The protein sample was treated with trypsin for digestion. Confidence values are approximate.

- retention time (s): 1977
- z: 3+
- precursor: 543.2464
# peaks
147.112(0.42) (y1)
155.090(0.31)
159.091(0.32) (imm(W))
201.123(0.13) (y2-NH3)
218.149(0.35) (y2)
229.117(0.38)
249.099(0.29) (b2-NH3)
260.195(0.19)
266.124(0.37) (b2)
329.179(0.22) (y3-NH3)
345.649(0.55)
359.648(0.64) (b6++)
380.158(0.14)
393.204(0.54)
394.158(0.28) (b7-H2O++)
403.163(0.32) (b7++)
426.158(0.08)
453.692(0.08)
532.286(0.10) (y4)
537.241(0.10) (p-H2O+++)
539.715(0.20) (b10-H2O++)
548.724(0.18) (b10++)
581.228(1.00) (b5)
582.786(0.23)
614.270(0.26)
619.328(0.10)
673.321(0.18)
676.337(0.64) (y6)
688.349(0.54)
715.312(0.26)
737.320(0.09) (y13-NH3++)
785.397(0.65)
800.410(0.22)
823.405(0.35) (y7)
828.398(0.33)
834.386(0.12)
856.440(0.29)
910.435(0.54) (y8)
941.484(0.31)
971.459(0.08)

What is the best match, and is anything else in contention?
HQEADHSFGSWQAK
Confidence in the match: almost certain, 99%